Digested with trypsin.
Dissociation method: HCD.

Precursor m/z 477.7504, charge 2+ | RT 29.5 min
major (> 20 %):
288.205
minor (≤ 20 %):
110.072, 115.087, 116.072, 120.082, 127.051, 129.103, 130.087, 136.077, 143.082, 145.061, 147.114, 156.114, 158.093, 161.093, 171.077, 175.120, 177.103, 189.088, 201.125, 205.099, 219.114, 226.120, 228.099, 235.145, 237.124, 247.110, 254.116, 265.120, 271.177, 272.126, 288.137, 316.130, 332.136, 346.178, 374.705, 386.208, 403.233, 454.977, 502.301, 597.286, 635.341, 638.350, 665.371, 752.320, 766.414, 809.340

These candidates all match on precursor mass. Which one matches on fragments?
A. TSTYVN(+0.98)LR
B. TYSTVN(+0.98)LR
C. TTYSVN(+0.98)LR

TSTYVN(+0.98)LR, option A. Matched fragment ions of the b and y series: 7 for A, 5 for B and 4 for C.

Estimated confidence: high
Explained peaks: 136.077 = Y immonium, 158.093 = y1-NH3, 161.093 = a2, 171.077 = b2-H2O, 175.120 = y1, 189.088 = b2, 237.124 = internal TY-CO, 247.110 = internal TY-H2O, 265.120 = internal TY, 271.177 = y2-NH3, 272.126 = b3-H2O, 288.205 = y2, 374.705 = y6-H2O^2+, 386.208 = y3-NH3, 403.233 = y3, 502.301 = y4, 665.371 = y5, 766.414 = y6